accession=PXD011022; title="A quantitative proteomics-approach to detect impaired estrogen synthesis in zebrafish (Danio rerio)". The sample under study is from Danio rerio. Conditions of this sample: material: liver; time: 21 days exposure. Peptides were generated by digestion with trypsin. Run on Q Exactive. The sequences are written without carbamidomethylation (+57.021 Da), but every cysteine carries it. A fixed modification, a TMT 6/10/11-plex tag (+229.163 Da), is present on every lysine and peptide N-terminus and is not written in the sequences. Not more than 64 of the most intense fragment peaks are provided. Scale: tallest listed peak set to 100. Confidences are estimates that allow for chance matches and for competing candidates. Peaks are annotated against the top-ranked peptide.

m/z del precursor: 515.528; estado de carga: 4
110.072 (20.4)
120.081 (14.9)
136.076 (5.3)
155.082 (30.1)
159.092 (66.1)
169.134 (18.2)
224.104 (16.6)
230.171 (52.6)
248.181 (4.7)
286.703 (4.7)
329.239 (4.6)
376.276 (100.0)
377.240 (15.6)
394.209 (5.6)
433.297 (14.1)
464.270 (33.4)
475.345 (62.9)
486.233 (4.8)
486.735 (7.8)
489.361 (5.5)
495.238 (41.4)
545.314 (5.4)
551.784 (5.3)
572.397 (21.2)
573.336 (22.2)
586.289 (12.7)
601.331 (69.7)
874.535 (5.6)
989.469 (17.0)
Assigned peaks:
y1 +K: 376.276
y2 +V: 475.345
y3 +P: 572.397
y3++: 286.703
b1 +F: 377.240
b2 +S: 464.270
b3 +H: 601.331
b4++ +W: 394.209
b6 +SD: 989.469
b6++: 495.238
b7++ +L: 551.784
b6-H2O++: 486.233
b8-H2O++: 586.289
a3: 573.336
int. PG: 155.082
immonium H: 110.072
immonium F: 120.081
immonium W: 159.092
cleaved tag: 230.171
Proposed sequence: FSHWSDLSPGSGPVK - high
Mods: only the fixed ones | Bonds covered: 9 of 14 | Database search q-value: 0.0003 | Order taken from the database: S5-D6, S8-G12